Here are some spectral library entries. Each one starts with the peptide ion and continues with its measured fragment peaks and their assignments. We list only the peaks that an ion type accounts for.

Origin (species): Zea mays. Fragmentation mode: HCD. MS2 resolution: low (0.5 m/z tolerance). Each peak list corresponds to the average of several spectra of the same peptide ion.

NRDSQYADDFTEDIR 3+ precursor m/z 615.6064
• (136.0, 800) Y immonium
• (175.1, 236) y1
• (288.3, 999) y2
• (403.3, 142) y3
• (532.3, 201) y4
• (601.3, 976) b5
• (602.3, 244) b5 iso1
• (633.4, 537) y5
• (634.4, 162) y5 iso1
• (736.4, 256) a6
• (764.4, 483) b6
• (765.4, 180) b6 iso1
• (780.5, 389) y6
• (781.5, 137) y6 iso1
• (835.5, 119) b7
• (895.5, 235) y7
• (950.5, 140) b8
• (1010.5, 451) y8
• (1011.5, 175) y8 iso1
• (1065.5, 364) b9
• (1066.5, 163) b9 iso1
• (1081.5, 149) y9
Estimated probability: 99%

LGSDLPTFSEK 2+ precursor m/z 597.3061
• (143.1, 69) a2
• (147.2, 58) y1
• (171.1, 181) b2
• (345.2, 86) a4 or y3-H2O
• (355.0, 159) y6++ or b4-H2O
• (363.3, 102) y3
• (373.2, 161) b4
• (458.3, 104) a5
• (468.3, 36) b5-H2O
• (510.4, 104) y4
• (588.5, 43) parent-H2O++
• (611.4, 87) y5
• (690.5, 70) y6-H2O
• (708.5, 999) y6
• (709.5, 261) y6 iso1
• (821.5, 206) y7
• (822.5, 64) y7 iso1
• (936.6, 96) y8
• (1023.6, 168) y9
• (1024.5, 55) y9 iso1
• (1062.6, 54) y10-H2O
• (1080.6, 318) y10
• (1081.6, 107) y10 iso1
Estimated probability: 99%

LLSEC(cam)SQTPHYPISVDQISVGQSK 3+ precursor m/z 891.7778
• (199.2, 701) a2
• (217.1, 114) y2-NH3
• (234.2, 103) y2
• (419.3, 269) y4
• (518.4, 164) y5
• (603.5, 112) b5
• (605.4, 492) y6
• (606.4, 169) y6 iso1
• (829.6, 244) y15++
• (846.5, 216) y8
• (961.6, 184) y9
• (962.7, 87) y9 iso1
• (1036.3, 188) y19++
• (1116.4, 297) y20++
• (1147.7, 217) y11
• (1180.8, 248) y21++
• (1224.4, 999) y22++
• (1357.8, 513) y13
• (1358.8, 324) y13 iso1
• (1520.9, 112) y14
• (1754.9, 107) y16
Estimated probability: 99%

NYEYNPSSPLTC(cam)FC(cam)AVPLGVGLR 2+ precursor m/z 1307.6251
• (136.0, 71) Y immonium
• (175.1, 52) y1
• (250.2, 101) a2
• (261.1, 74) b2-NH3
• (278.2, 277) b2
• (345.3, 123) y3
• (389.3, 57) b3-H2O
• (407.3, 290) b3
• (408.3, 54) b3 iso1
• (501.4, 112) y5
• (570.3, 54) b4
• (667.4, 48) b5-NH3
• (711.6, 999) y7
• (712.5, 352) y7 iso1
• (810.6, 105) y8
• (811.6, 55) y8 iso1
• (830.8, 57) y15++
• (850.5, 46) b7-H2O
• (881.7, 87) y9
• (966.3, 87) y18++
• (1041.7, 114) y10
• (1042.8, 65) y10 iso1
• (1188.8, 102) y11
• (1189.8, 67) y11 iso1
• (1348.8, 173) y12
• (1349.8, 106) y12 iso1
• (1449.9, 150) y13
• (1450.8, 111) y13 iso1
• (1660.0, 354) y15
• (1661.0, 301) y15 iso1
• (1746.9, 82) y16
• (1748.0, 66) y16 iso1
• (1930.9, 149) y18
• (1932.0, 189) y18 iso1
Estimated probability: 99%

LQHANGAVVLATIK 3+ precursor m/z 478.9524
• (379.3, 168) b3
• (414.3, 157) y4-H2O
• (432.4, 583) y4
• (450.3, 139) b4
• (527.4, 113) y5-H2O
• (545.4, 895) y5
• (546.4, 156) y5 iso1
• (564.4, 110) b5
• (579.4, 280) b12-H2O++
• (604.4, 143) b6-NH3
• (621.4, 247) b6
• (644.5, 999) y6
• (645.5, 220) y6 iso1
• (692.4, 753) b7
• (693.4, 163) b7 iso1
• (743.6, 284) y7
• (791.5, 485) b8
• (792.5, 115) b8 iso1
Estimated probability: 99%